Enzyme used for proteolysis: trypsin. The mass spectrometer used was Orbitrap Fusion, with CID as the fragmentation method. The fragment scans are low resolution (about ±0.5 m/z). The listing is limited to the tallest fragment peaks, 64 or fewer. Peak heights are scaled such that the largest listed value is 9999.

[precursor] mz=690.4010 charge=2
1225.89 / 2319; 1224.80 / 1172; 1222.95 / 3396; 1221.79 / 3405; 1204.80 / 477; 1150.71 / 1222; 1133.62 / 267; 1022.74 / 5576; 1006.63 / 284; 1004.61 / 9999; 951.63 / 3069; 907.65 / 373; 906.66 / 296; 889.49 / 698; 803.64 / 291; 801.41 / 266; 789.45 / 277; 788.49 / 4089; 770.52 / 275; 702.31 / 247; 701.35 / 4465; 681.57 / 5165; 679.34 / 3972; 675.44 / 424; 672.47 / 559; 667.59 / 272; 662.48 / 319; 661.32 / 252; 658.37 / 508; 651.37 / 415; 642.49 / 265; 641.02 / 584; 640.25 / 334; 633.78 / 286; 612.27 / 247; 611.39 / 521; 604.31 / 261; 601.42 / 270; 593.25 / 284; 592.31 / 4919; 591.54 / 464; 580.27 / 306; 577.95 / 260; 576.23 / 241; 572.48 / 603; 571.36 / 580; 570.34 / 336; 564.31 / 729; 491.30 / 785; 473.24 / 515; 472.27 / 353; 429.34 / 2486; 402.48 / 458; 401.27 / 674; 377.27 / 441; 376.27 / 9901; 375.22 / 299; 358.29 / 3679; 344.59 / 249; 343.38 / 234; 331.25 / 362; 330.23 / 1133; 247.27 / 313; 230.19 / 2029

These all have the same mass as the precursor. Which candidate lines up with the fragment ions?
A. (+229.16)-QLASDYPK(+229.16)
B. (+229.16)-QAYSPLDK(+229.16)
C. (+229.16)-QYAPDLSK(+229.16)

B

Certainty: confident, 99%
Fragment assignments: {"y1 +K(+229.16)": 376.27, "y2 +D": 491.30, "y3 +L": 604.31, "y4 +P": 701.35, "y5 +S": 788.49, "y6 +Y": 951.63, "y7 +A": 1022.74, "b2 +(+229.16)-QA": 429.34, "b3 +Y": 592.31, "b4 +S": 679.34, "b6 +PL": 889.49, "b7 +D": 1004.61, "y2-H2O": 473.24, "y5-H2O": 770.52, "b4-H2O": 661.32, "a1": 330.23, "a2": 401.27, "a3": 564.31, "a4": 651.37, "b1 or y1-H2O": 358.29, "precursor-H2O++": 681.57, "y1 iso1": 377.27, "b3 iso1": 593.25, "y4 iso1": 702.31, "y5 iso1": 789.45}